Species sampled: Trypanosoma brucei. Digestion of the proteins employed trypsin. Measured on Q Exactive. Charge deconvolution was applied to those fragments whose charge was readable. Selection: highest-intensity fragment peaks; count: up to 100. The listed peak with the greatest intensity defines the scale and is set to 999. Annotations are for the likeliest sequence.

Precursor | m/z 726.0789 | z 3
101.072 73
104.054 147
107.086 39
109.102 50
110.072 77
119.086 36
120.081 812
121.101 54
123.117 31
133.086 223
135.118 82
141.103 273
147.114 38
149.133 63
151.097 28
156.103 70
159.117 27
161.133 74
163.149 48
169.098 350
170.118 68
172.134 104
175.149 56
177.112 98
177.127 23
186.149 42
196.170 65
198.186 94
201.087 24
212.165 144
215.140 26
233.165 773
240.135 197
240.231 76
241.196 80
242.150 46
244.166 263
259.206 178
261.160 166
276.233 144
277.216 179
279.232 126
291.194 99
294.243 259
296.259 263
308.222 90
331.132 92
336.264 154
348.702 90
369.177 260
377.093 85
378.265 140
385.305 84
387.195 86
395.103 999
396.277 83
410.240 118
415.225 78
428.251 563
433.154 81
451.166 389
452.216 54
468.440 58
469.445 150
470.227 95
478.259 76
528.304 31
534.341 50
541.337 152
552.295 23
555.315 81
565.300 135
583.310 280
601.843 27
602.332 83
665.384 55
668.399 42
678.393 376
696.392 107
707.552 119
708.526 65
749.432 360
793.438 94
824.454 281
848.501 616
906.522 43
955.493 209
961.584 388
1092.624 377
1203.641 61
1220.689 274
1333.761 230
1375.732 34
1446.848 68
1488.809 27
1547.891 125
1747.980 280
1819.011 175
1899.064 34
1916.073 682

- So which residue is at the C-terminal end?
  K, lysine.

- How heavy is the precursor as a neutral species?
  2175.215 Da. Working: subtract the proton mass 1.00728 from the m/z, then multiply by 3.

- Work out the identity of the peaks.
  y1 +K (147.114), y2 +P (244.166), y4 +PS (428.251), y5 +L (541.337), y6 +H (678.393), y7 +A (749.432), y8 +V (848.501), y9 +I (961.584), y10 +M (1092.624), y11 +Q (1220.689), y12 +L (1333.761), y13 +L (1446.848), y14 +T (1547.891), y16 +AE (1747.980), y17 +A (1819.011), y18 +P (1916.073), b2 +FL (261.160), y4-H2O (410.240), y11-H2O²⁺ (601.843), y11-NH3²⁺ (602.332), y18-NH3 (1899.064), a2 (233.165), PA-CO internal (141.103), PA internal (169.098), AE internal (201.087), TL internal (215.140), PAA internal (240.135), LQ internal (242.150), PAAE internal (369.177), PAAET internal (470.227), PAAETL internal (583.310), immonium Q (101.072), immonium M (104.054), immonium H (110.072), immonium F (120.081)

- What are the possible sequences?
  1) FLPAAETLLQMIVAHLPSPK: very strong, 99%